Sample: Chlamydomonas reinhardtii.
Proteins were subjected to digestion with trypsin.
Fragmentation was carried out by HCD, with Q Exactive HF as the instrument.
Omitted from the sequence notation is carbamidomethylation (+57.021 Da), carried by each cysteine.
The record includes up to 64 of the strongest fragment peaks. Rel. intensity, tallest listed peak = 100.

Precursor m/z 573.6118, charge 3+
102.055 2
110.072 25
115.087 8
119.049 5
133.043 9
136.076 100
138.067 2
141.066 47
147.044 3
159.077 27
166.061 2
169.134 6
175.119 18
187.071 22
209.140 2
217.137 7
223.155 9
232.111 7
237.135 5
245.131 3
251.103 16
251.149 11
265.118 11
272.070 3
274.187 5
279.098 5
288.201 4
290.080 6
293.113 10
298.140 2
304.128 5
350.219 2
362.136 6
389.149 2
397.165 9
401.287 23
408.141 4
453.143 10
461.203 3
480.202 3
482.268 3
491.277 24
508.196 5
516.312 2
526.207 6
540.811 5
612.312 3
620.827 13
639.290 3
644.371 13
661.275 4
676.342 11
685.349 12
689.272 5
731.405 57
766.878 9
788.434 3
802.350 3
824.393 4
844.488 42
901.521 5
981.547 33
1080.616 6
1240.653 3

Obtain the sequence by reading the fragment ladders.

The 3+ precursor ion, m/z 573.6118, has neutral mass 1717.814 Da.

y ladder as read from the C-terminus, with water plus a proton (19.018) as the base:
y1 175.119: +156.101 = R
y2 288.201: +113.082 = L/I
y3 401.287: +113.086 = L/I
y4 516.312: +115.025 = D
y 644.371: +128.059 = maybe Q, or A + G; order not shown
y 731.405: +87.034 = S
y 844.488: +113.083 = L/I
y 981.547: +137.059 = H
y 1080.616: +99.069 = V
y 1240.653: +160.037 = C(+57.02)
From the last y ion to the intact peptide (MH+): 478.17 = residues not identified by this step

Putting the steps together: [478.17 Da]CVHLS[128.059 Da]DLLR. This is not a full sequence. L stands for leucine or isoleucine, which have the same mass.

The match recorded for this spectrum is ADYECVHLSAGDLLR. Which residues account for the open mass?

478.17: ADYE, 478.170 by calculation
128.059: AG, 128.059 by calculation
The peptide's calculated mass is 1717.809 Da.

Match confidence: confident, 99%
What each peak is: 136.08 = immonium Y; 731.41 = y7+; 844.49 = y8+; 981.55 = y9+; 159.08 = a2+; 110.07 = immonium H; 491.28 = y9++; 401.29 = y3+; 187.07 = b2+; 175.12 = y1+; 251.10 = int(DY-CO); 620.83 = y11++; 644.37 = y6+; 685.35 = y12++; 676.34 = y12-H2O++; 265.12 = int(YE-CO); 251.15 = int(HL); 453.14 = int(YEC); 293.11 = int(YE); 766.88 = y13++; 397.17 = int(CVH); 223.16 = int(HL-CO); 133.04 = immonium C(cam); 290.08 = int(EC); 1080.62 = y10+; 526.21 = int(ECVH); 237.14 = int(VH); 279.10 = int(DY); 540.81 = y10++; 824.39 = y14++; 288.20 = y2+; 408.14 = int(DYE); 1240.65 = y11+; 482.27 = y9-H2O++; 612.31 = y11-NH3++; 272.07 = int(EC-H2O); 516.31 = y4+; 389.15 = int(ECV); 209.14 = int(VH-CO); 350.22 = int(VHL); 102.06 = immonium E